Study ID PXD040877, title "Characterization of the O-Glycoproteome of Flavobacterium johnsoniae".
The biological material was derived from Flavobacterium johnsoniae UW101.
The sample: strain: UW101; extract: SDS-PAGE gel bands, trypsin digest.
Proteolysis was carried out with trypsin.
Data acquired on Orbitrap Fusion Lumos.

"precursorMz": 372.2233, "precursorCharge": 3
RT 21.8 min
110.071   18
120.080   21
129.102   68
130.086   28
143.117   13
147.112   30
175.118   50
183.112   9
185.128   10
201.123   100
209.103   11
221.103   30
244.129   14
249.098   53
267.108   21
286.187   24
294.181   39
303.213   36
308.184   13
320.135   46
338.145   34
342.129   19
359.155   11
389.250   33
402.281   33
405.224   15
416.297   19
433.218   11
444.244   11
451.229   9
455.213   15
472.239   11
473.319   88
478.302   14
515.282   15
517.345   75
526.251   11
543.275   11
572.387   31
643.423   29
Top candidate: KDDIAVAVKR
How sure: near certain
Monoisotopic mass: 1113.6506 Da; Matched intensity: 36%; Cleavages seen: 8 of 9; Species: Flavobacterium johnsoniae; Residues the ladder does not order: K1-D2
Explained peaks:
175.118 → y1
244.129 → b2
286.187 → y2-17
303.213 → y2
342.129 → b3-17
359.155 → b3
402.281 → y3
444.244 → a4
455.213 → b4-17
472.239 → b4
473.319 → y4
515.282 → a5
526.251 → b5-17
543.275 → b5
572.387 → y5
643.423 → y6